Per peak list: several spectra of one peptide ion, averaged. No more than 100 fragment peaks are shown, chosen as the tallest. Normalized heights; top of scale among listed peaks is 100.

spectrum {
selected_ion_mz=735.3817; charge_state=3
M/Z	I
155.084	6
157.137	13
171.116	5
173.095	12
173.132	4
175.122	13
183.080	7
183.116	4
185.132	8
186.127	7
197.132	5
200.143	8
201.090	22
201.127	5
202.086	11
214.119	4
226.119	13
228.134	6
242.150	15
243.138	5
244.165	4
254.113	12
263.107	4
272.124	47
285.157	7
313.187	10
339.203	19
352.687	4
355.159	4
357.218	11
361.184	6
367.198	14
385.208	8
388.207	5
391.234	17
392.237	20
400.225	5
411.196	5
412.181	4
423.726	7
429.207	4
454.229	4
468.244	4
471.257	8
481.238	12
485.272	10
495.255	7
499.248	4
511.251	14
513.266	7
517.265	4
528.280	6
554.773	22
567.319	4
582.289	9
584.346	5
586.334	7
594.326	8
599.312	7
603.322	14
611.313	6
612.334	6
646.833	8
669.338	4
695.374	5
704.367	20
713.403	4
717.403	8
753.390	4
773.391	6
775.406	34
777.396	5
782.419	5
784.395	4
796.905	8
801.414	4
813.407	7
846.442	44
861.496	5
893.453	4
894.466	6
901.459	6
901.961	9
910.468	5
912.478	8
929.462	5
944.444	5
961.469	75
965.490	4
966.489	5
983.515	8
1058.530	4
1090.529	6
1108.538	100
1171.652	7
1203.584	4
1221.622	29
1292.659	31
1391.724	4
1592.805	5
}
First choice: EAAIQVSNVAIFNAT[+27.9949]TGKADR (50%); alternatively EAAIQVSNVAIFNATT[+27.9949]GKADR (50%)
The peaks do not settle the modification site.
Fragment matches, taking the likeliest candidate: y10+ 1108.54; y9+ 961.47; b3+ 272.12; y16++ 846.44; y12+ 1292.66; y11+ 1221.62; y10++ 554.77; internal AT[+27.9949] 201.09; internal IQ 242.15; b4-H2O+ 367.20; internal AI-CO 157.14; b3-H2O+ 254.11; internal AT[+27.9949]-CO 173.10; y9++ 481.24; internal SN 202.09; a4+ 357.22; a5+ 485.27; internal AIQ 313.19; y17-NH3++ 901.96; internal KA 200.14; y15++ 796.91; b9+ 912.48; b4+ 385.21; internal AI 185.13; y12++ 646.83; b10+ 983.52; b6-H2O+ 594.33; b5+ 513.27; internal GK 186.13; b8+ 813.41; internal NVA 285.16; internal AT[+27.9949]-H2O 183.08; b5-H2O+ 495.26; internal QV 228.13; b9-H2O+ 894.47; y11++ 611.31; y3+ 361.18; y10-H2O+ 1090.53; b6+ 612.33; y17-H2O++ 901.46; internal VA 171.12; y17++ 910.47; a6+ 584.35; internal VSNV 400.23; y15+ 1592.81; b10-NH3+ 966.49; y9-NH3+ 944.44; y13+ 1391.72; internal NV 214.12; y14++ 753.39; internal QVSN 429.21

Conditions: The sample derives from Escherichia coli. The method of fragmentation was HCD.